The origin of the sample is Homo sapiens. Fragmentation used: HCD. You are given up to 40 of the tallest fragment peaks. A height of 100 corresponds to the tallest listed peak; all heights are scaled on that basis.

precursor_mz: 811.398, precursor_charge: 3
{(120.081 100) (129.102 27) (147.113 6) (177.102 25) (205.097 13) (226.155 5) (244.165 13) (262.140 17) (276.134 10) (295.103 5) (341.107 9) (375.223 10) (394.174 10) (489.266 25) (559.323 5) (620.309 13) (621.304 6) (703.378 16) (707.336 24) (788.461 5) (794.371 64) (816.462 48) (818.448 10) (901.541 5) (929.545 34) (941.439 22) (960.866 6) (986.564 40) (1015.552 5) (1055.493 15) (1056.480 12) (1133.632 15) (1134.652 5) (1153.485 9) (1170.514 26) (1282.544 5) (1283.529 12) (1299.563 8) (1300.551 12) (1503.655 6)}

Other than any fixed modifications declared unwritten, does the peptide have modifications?
No.

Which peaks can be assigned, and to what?
immonium F 120.08 | y1-H2O 129.10 | y1 147.11 | int. GF-CO 177.10 | int. GF 205.10 | b2 226.16 | y2 262.14 | y3 375.22 | y4 489.27 | b5 559.32 | y5 620.31 | b7 703.38 | y6 707.34 | a8 788.46 | y7 794.37 | b8 816.46 | b9 929.55 | y8 941.44 | b10 986.56 | y9 1055.49 | b11 1133.63 | y10-NH3 1153.49 | y10 1170.51 | y11 1299.56 | y13 1503.66

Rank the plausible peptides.
KPSVFSGLLGFEDNFSSMNLDK, probability 99%